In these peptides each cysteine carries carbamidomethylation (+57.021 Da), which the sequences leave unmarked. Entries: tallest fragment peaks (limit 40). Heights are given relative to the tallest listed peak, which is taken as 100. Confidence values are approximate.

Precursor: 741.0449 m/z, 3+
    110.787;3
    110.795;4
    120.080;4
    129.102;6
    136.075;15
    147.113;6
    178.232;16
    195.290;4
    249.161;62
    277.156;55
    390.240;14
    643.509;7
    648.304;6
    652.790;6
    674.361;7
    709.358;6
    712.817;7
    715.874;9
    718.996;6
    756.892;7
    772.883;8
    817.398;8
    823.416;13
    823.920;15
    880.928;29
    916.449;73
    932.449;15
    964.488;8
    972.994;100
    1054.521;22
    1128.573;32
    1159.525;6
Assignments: y1-H2O+ at 129.102; imm. Y at 136.075; y1+ at 147.113; a2+ at 249.161; b2+ at 277.156; b3+ at 390.240; y14++ at 715.874; y16++ at 823.416; y16++ iso1 at 823.920; y17++ at 880.928; y18++ at 916.449; y9+ at 932.449; y19++ at 972.994; y20++ at 1054.521; y11+ at 1128.573
Candidate: IYLADTNSSKPVGSDAPCVVK
Confidence in the match: 0.99
Lower-ranked matches: -
Elemental formula: C96H157N25O33S
Calculated mass: 2220.1096 Da
Error: +1.5 ppm
Intensity explained: 81%
Cleavages seen: 9 of 20
Source protein: Serine/threonine-protein kinase VRK1 (Vrk1, Q80X41)
Precursor neutral mass: 2220.113 Da
Specificity: one end was not made by the enzyme

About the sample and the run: The sample material stems from Mus musculus. Sample conditions: strain: MIN6; material: small extracellular vesicles from beta cells; treatment: pro-inflammatory cytokines. Digest: trypsin. Peptides were fragmented with HCD and the spectra were recorded on Orbitrap Fusion Lumos.